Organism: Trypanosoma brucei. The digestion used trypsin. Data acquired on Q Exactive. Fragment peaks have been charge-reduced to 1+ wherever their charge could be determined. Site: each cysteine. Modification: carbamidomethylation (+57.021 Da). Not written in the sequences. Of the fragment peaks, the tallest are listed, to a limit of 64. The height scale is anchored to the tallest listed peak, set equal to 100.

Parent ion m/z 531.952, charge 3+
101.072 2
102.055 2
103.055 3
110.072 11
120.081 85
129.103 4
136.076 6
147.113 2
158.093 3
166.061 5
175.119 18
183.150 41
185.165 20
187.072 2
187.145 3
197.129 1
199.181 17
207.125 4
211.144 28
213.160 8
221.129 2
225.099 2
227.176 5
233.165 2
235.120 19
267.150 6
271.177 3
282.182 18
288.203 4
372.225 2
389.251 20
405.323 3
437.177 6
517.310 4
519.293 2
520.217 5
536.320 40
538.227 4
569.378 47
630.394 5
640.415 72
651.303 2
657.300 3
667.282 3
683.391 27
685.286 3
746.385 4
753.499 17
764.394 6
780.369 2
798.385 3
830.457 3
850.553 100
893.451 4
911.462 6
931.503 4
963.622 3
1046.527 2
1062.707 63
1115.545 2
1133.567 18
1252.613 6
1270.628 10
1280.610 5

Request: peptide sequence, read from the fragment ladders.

For the precursor at m/z 531.952 in charge state 3+, the neutral mass is 1592.834 Da.

Here is the y series, read from the C-terminus and starting from water plus a proton (19.018):
y1 175.119: +156.101 = R
y2 288.203: +113.084 = L/I
y3 389.251: +101.048 = T
y4 536.320: +147.069 = F
y5 683.391: +147.071 = F
y6 830.457: +147.066 = F
y7 931.503: +101.046 = T
y8 1046.527: +115.024 = D
y9 1133.567: +87.040 = S
y10 1270.628: +137.061 = H
From: last y ion; to: whole peptide (MH+); difference: 323.21 = a gap, not read here

For the b series, read from the N-terminus and start from a proton (1.007):
b2 227.176: +226.169 = maybe L/I + L/I
b 764.394: +537.218 = a gap, not read here
b 911.462: +147.068 = F

The complement of y 1270.628 lies 97.04 from b 227.176: P

Reading, N- to C-terminus: (226.169 Da)PHSDTFFFTLR (unresolved stretches are given as masses). Each L may be isoleucine.

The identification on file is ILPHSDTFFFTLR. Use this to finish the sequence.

- IL: calculated 226.168, observed 226.169
Its calculated mass is 1592.835 Da, and the precursor gives 1592.834.

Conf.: firm
Peak identities: y1 = 175.119; y2 = 288.203; y3 = 389.251; y4 = 536.320; y5 = 683.391; y6 = 830.457; y7 = 931.503; y8 = 1046.527; y9 = 1133.567; y10 = 1270.628; b2 = 227.176; b7 = 764.394; b8 = 911.462; y1-NH3 = 158.093; y2-NH3 = 271.177; y3-NH3 = 372.225; y4-NH3 = 519.293; y9-H2O = 1115.545; y10-H2O = 1252.613; b7-H2O = 746.385; b8-H2O = 893.451; a2 = 199.181; int(PHSD) = 437.177; int(PHSDT) = 538.227; immonium H = 110.072; immonium F = 120.081